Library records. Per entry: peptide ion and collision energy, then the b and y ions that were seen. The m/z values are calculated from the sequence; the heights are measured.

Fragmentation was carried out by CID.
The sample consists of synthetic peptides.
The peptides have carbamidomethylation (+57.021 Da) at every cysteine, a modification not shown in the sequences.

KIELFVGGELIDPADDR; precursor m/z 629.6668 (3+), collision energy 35
    688.290 / 1.000 <y6>
    600.355 / 0.803 <b11++>
    573.263 / 0.662 <y5>
    543.813 / 0.485 <b10++>
    801.374 / 0.468 <y7>
    657.869 / 0.412 <b12++>
    1086.619 / 0.204 <b10>
    287.135 / 0.179 <y5++>
    973.535 / 0.161 <b9>
    730.450 / 0.136 <b6>
    879.949 / 0.087 <y16++>
    484.313 / 0.086 <b4>
    457.733 / 0.081 <y8++>
    579.275 / 0.080 <y11++>
    401.190 / 0.080 <y7++>
    487.271 / 0.078 <b9++>
    522.254 / 0.075 <y9++>
    550.765 / 0.071 <y10++>
    799.427 / 0.070 <b15++>
    344.648 / 0.068 <y6++>
    476.210 / 0.058 <y4>
    758.886 / 0.055 <y14++>
    1314.730 / 0.051 <b12>
    706.395 / 0.050 <b13++>
    741.914 / 0.049 <b14++>
    823.407 / 0.047 <y15++>
    290.146 / 0.047 <y2>
    914.458 / 0.045 <y8>
    371.229 / 0.037 <b3>
    844.493 / 0.035 <b8>
    702.344 / 0.035 <y13++>
    405.173 / 0.033 <y3>
    1199.703 / 0.032 <b11>
    1100.522 / 0.028 <y10>
    787.471 / 0.027 <b7>
    856.941 / 0.027 <b16++>
    242.186 / 0.015 <b2>
    394.239 / 0.012 <b7++>
    1043.500 / 0.010 <y9>
    316.194 / 0.008 <b5++>
    422.750 / 0.003 <b8++>
    1157.543 / 0.003 <y11>
    186.118 / 0.003 <b3++>
    203.090 / 0.002 <y3++>

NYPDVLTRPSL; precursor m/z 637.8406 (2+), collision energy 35
    499.287 / 1.000 <y9++>
    997.568 / 0.854 <y9>
    959.495 / 0.260 <b8>
    278.114 / 0.174 <b2>
    316.187 / 0.174 <y3>
    573.336 / 0.166 <y5>
    686.420 / 0.153 <y6>
    472.288 / 0.104 <y4>
    580.819 / 0.094 <y10++>
    589.262 / 0.072 <b5>
    572.293 / 0.070 <b10++>
    702.346 / 0.059 <b6>
    785.488 / 0.049 <y7>
    490.193 / 0.041 <b4>
    900.515 / 0.029 <y8>
    803.393 / 0.029 <b7>
    375.166 / 0.018 <b3>
    528.777 / 0.014 <b9++>
    480.251 / 0.008 <b8++>
    219.134 / 0.008 <y2>
    393.248 / 0.003 <y7++>
    1056.547 / 0.002 <b9>
    1143.579 / 0.001 <b10>
    1160.631 / 0.001 <y10>
    287.171 / 0.001 <y5++>

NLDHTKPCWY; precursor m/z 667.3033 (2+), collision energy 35
    576.766 / 1.000 <b9++>
    625.244 / 0.583 <y4>
    610.282 / 0.421 <y9++>
    553.740 / 0.415 <y8++>
    581.268 / 0.310 <b5>
    709.363 / 0.305 <b6>
    854.387 / 0.266 <y6>
    496.226 / 0.240 <y7++>
    991.445 / 0.224 <y7>
    480.220 / 0.216 <b4>
    753.339 / 0.195 <y5>
    1106.472 / 0.189 <y8>
    228.134 / 0.113 <b2>
    528.191 / 0.108 <y3>
    966.446 / 0.103 <b8>
    1152.526 / 0.087 <b9>
    368.160 / 0.085 <y2>
    483.727 / 0.067 <b8++>
    343.161 / 0.059 <b3>
    806.416 / 0.041 <b7>
    355.185 / 0.029 <b6++>
    427.697 / 0.023 <y6++>

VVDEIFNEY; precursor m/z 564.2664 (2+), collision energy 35
    946.452 / 1.000 <b8>
    556.298 / 0.675 <b5>
    703.366 / 0.550 <b6>
    425.167 / 0.484 <y3>
    182.081 / 0.392 <y1>
    572.235 / 0.318 <y4>
    199.144 / 0.256 <b2>
    443.214 / 0.233 <b4>
    817.409 / 0.211 <b7>
    685.319 / 0.175 <y5>
    929.389 / 0.130 <y7>
    311.124 / 0.117 <y2>
    314.171 / 0.051 <b3>
    814.362 / 0.048 <y6>
    1028.457 / 0.008 <y8>

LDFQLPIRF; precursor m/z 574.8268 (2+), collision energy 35
    532.324 / 1.000 <y4>
    617.329 / 0.427 <b5>
    645.408 / 0.352 <y5>
    460.771 / 0.267 <y7++>
    504.245 / 0.195 <b4>
    492.287 / 0.175 <b8++>
    773.467 / 0.130 <y6>
    920.535 / 0.099 <y7>
    322.187 / 0.078 <y2>
    376.187 / 0.052 <b3>
    229.118 / 0.043 <b2>
    827.466 / 0.042 <b7>
    983.567 / 0.029 <b8>
    1035.562 / 0.020 <y8>
    518.285 / 0.010 <y8++>
    323.208 / 0.009 <y5++>
    714.382 / 0.008 <b6>
    166.086 / 0.006 <y1>
    387.237 / 0.004 <y6++>
    266.666 / 0.002 <y4++>

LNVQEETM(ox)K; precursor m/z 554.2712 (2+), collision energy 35
    880.408 / 1.000 <y7>
    781.340 / 0.738 <y6>
    653.281 / 0.723 <y5>
    228.134 / 0.700 <b2>
    524.238 / 0.370 <y4>
    440.708 / 0.329 <y7++>
    327.144 / 0.316 <y5++>
    327.203 / 0.316 <b3>
    395.196 / 0.239 <y3>
    497.729 / 0.221 <y8++>
    455.261 / 0.178 <b4>
    584.304 / 0.125 <b5>
    713.346 / 0.103 <b6>
    961.430 / 0.101 <b8>
    294.148 / 0.080 <y2>
    994.451 / 0.076 <y8>
    814.394 / 0.027 <b7>

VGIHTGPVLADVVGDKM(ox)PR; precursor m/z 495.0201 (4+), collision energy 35
    552.279 / 1.000 <y10++>
    608.821 / 0.948 <y11++>
    626.668 / 0.728 <y18+++>
    516.761 / 0.366 <y9++>
    406.217 / 0.274 <y11+++>
    761.430 / 0.221 <b8>
    437.761 / 0.170 <b9++>
    607.661 / 0.160 <y17+++>
    381.219 / 0.143 <b8++>
    658.356 / 0.128 <y12++>
    658.372 / 0.128 <b14++>
    471.590 / 0.103 <y13+++>
    459.247 / 0.098 <y8++>
    601.654 / 0.091 <b18+++>
    473.279 / 0.085 <b10++>
    409.713 / 0.083 <y7++>
    662.329 / 0.078 <y5>
    662.362 / 0.078 <b7>
    368.522 / 0.067 <y10+++>
    706.882 / 0.050 <y13++>
    331.668 / 0.047 <y5++>
    331.685 / 0.047 <b7++>
    565.309 / 0.040 <b6>
    524.280 / 0.037 <y15+++>
    407.240 / 0.036 <b4>
    874.515 / 0.033 <b9>
    360.179 / 0.031 <y6++>
    530.793 / 0.028 <b11++>
    547.302 / 0.028 <y4>
    580.327 / 0.025 <b12++>
    629.861 / 0.023 <b13++>
    520.291 / 0.023 <b16+++>
    719.350 / 0.020 <y6>
    785.917 / 0.015 <y15++>
    274.155 / 0.014 <y4++>
    735.393 / 0.013 <y14++>
    569.303 / 0.013 <b17+++>
    569.966 / 0.013 <y16+++>
    715.886 / 0.010 <b15++>
    508.288 / 0.009 <b5>
    419.207 / 0.009 <y3>
    157.097 / 0.009 <b2>
    272.172 / 0.007 <y2>
    273.478 / 0.007 <y7+++>
    344.843 / 0.007 <y9+++>
    283.158 / 0.006 <b6++>
    254.648 / 0.006 <b5++>
    439.239 / 0.004 <y12+++>
    1060.579 / 0.004 <b11>
    818.419 / 0.004 <y7>
    175.119 / 0.004 <y1>
    270.181 / 0.003 <b3>
    945.552 / 0.003 <b10>
    240.455 / 0.003 <y6+++>
    306.501 / 0.003 <y8+++>
    204.124 / 0.002 <b4++>
    854.446 / 0.002 <y16++>
    183.106 / 0.002 <y4+++>
    221.448 / 0.001 <y5+++>
    1216.635 / 0.001 <y11>
    853.451 / 0.001 <b17++>
    1430.764 / 0.001 <b15>
    917.487 / 0.001 <y8>
    1159.647 / 0.001 <b12>

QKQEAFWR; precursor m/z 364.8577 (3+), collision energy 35
    508.267 / 1.000 <y3>
    293.153 / 0.327 <b5++>
    254.637 / 0.324 <y3++>
    361.198 / 0.154 <y2>
    579.304 / 0.096 <y4>
    482.754 / 0.087 <y7++>
    175.119 / 0.085 <y1>
    290.156 / 0.049 <y4++>
    585.299 / 0.035 <b5>
    257.635 / 0.034 <b4++>
    418.706 / 0.023 <y6++>
    181.103 / 0.022 <y2++>
    385.219 / 0.020 <b3>
    514.262 / 0.017 <b4>
    129.084 / 0.015 <b2++>
    459.727 / 0.011 <b7++>
    836.405 / 0.009 <y6>
    708.346 / 0.008 <y5>
    354.677 / 0.008 <y5++>
    257.161 / 0.007 <b2>
    193.113 / 0.003 <b3++>
    366.687 / 0.003 <b6++>
    732.367 / 0.003 <b6>

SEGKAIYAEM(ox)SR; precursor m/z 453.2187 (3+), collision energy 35
    538.229 / 1.000 <y4>
    609.266 / 0.931 <y5>
    586.320 / 0.612 <b6>
    217.082 / 0.569 <b2>
    410.714 / 0.501 <b8++>
    409.186 / 0.494 <y3>
    749.383 / 0.360 <b7>
    262.151 / 0.241 <y2>
    772.329 / 0.165 <y6>
    548.753 / 0.162 <b10++>
    402.198 / 0.135 <b4>
    820.420 / 0.121 <b8>
    635.808 / 0.101 <y11++>
    269.618 / 0.088 <y4++>
    201.603 / 0.067 <b4++>
    293.663 / 0.053 <b6++>
    592.269 / 0.038 <b11++>
    473.235 / 0.036 <b5>
    175.119 / 0.034 <y1>
    542.776 / 0.030 <y9++>
    443.210 / 0.026 <y7++>
    956.451 / 0.021 <y8>
    205.097 / 0.016 <y3++>
    949.463 / 0.014 <b9>
    274.103 / 0.012 <b3>
    478.729 / 0.011 <y8++>
    885.413 / 0.010 <y7>
    237.121 / 0.005 <b5++>
    386.668 / 0.005 <y6++>
    131.579 / 0.001 <y2++>

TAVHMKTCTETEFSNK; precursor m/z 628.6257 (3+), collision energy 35
    806.858 / 1.000 <y13++>
    738.329 / 0.546 <y12++>
    856.393 / 0.387 <y14++>
    725.346 / 0.258 <y6>
    495.256 / 0.200 <y4>
    672.809 / 0.188 <y11++>
    580.265 / 0.183 <b10++>
    695.310 / 0.135 <b12++>
    515.744 / 0.110 <b9++>
    768.845 / 0.110 <b13++>
    769.403 / 0.110 <b7>
    854.389 / 0.106 <y7>
    540.260 / 0.092 <b5>
    409.219 / 0.092 <b4>
    608.761 / 0.086 <y10++>
    955.437 / 0.082 <y8>
    465.220 / 0.068 <b8++>
    1030.481 / 0.064 <b9>
    272.160 / 0.059 <b3>
    558.237 / 0.058 <y9++>
    668.355 / 0.056 <b6>
    348.188 / 0.038 <y3>
    929.433 / 0.030 <b8>
    261.156 / 0.029 <y2>
    478.222 / 0.027 <y8++>
    1216.515 / 0.026 <y10>
    624.299 / 0.026 <y5>
    385.205 / 0.022 <b7++>
    1115.467 / 0.022 <y9>
    1159.523 / 0.013 <b10>
    1344.610 / 0.009 <y11>
    1475.651 / 0.008 <y12>
    205.113 / 0.005 <b4++>
    248.132 / 0.003 <y4++>
    1623.714 / 0.002 <b14>
    1260.571 / 0.001 <b11>
    1389.614 / 0.001 <b12>

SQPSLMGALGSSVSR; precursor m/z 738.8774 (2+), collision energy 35
    631.332 / 1.000 <y13++>
    1261.657 / 0.193 <y13>
    592.305 / 0.163 <y6>
    833.448 / 0.151 <y9>
    964.488 / 0.090 <y10>
    885.450 / 0.084 <b9>
    535.283 / 0.067 <y5>
    705.389 / 0.063 <y7>
    644.307 / 0.060 <b6>
    448.251 / 0.048 <y4>
    942.471 / 0.041 <b10>
    772.366 / 0.028 <b8>
    776.426 / 0.026 <y8>
    1029.503 / 0.024 <b11>
    513.267 / 0.023 <b5>
    1077.572 / 0.022 <y11>
    701.329 / 0.016 <b7>
    216.098 / 0.016 <b2>
    262.151 / 0.013 <y2>
    361.219 / 0.010 <y3>
    1302.636 / 0.009 <b14>
    695.361 / 0.007 <y14++>
    1215.604 / 0.007 <b13>
    1164.604 / 0.007 <y12>
    1116.535 / 0.006 <b12>
    539.290 / 0.005 <y11++>
    400.183 / 0.003 <b4>
    313.151 / 0.003 <b3>
    482.748 / 0.001 <y10++>
    353.198 / 0.001 <y7++>